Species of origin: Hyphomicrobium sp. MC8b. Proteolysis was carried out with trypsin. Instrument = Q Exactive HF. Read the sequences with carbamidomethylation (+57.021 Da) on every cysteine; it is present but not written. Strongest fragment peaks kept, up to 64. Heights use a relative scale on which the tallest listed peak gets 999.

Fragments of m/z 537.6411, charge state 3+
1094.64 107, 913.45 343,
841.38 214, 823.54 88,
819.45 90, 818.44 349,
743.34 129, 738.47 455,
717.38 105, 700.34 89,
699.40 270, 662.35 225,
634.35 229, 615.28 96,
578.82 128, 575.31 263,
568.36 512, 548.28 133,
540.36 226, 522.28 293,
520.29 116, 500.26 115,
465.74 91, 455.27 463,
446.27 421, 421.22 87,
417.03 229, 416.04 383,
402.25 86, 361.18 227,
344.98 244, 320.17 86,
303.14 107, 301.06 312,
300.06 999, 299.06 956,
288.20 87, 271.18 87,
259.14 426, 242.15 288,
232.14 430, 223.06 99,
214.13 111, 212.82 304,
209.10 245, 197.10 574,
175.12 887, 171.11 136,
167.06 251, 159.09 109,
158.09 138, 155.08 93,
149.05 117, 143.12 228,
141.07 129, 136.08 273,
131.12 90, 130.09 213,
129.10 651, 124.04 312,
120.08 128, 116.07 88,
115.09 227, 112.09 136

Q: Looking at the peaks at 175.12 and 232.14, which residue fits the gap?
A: They sit 57.02 apart, and that matches glycine (G) (residue mass 57.02).

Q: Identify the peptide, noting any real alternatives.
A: GRLQIIGIQDREGR 99%

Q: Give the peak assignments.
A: 175.12 (y1) | 232.14 (y2) | 361.18 (y3) | 259.14 (y4²⁺) | 465.74 (y8²⁺) | 522.28 (y9²⁺) | 578.82 (y10²⁺) | 699.40 (y12²⁺) | 214.13 (b2) | 455.27 (b4) | 568.36 (b5) | 738.47 (b7) | 1094.64 (b10) | 158.09 (y1-NH3) | 500.26 (y4-NH3) | 615.28 (y5-NH3) | 743.34 (y6-NH3) | 913.45 (y8-NH3) | 634.35 (y11-NH3²⁺) | 197.10 (b2-NH3) | 540.36 (a5) | 112.09 (immonium R-NH3)

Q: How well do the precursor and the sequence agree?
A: Calc. m/z 537.6410, error +0.1 ppm.

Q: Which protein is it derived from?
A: DUF2541 domain-containing protein (SAMN04488557_3107, A0A1I7NRN2, Hyphomicrobium facile), residues 136 to 149; it is shared, with other genes numbering 1.

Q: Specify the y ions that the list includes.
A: y1, y2, y3, y4, y8, y9, y10 and y12.

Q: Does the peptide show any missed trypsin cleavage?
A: 2 found, after R2 and R11.